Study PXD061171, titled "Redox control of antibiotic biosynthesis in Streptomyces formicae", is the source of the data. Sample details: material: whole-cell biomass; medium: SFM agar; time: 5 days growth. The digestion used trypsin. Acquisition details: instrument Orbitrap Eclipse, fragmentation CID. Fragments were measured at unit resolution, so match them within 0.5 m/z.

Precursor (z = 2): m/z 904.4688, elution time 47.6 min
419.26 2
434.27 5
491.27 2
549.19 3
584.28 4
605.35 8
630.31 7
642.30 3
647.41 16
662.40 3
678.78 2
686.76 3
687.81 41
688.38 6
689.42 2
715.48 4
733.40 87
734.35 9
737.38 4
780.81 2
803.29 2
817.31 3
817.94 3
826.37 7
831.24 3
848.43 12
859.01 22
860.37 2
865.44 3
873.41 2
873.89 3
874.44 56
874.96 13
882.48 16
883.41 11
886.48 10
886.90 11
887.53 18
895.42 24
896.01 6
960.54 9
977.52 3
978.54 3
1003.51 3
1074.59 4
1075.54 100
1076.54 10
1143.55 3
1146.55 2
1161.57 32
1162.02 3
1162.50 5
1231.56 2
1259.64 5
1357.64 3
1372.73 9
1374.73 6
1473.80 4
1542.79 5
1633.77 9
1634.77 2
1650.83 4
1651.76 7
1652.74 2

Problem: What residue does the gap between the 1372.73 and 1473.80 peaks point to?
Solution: gap=101.07; residue=threonine (T); residue mass=101.05

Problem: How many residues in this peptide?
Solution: 13 residues in total.

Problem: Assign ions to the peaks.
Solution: 549.19 is y4 | 662.40 is y5 +I | 733.40 is y6 +A | 848.43 is y7 +D | 977.52 is y8 +E | 1161.57 is y10 +PS | 1374.73 is y12 +GR | 687.81 is y12^2+ | 434.27 is b1 +[TMTpro]-E | 491.27 is b2 +G | 647.41 is b3 +R | 960.54 is b6 +PSE | 1075.54 is b7 +D | 1146.55 is b8 +A | 1259.64 is b9 +I | 1372.73 is b10 +L | 1473.80 is b11 +T | 1633.77 is b12 +C[Carbamidomethyl] | 419.26 is y3-NH3 | 715.48 is y6-H2O | 1143.55 is y10-H2O | 1357.64 is y12-NH3 | 630.31 is b3-NH3 | 895.42 is precursor-H2O^2+ | 734.35 is y6 isotope | 1076.54 is b7 isotope | 1634.77 is b12 isotope

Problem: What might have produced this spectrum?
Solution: [TMTpro]-EGRPSEDAILTC[Carbamidomethyl]R
How sure: 99%

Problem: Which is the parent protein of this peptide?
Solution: Polyribonucleotide nucleotidyltransferase (pnp, A0A291QHG1), residues 88 to 100.

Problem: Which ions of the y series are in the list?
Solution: y4, y5, y6, y7, y8, y10 and y12.

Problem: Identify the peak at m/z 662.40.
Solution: Peak m/z 662.40 -> y5: the last 5 residues (ILTCR), charge 1+.

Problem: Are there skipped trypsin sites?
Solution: The peptide contains none.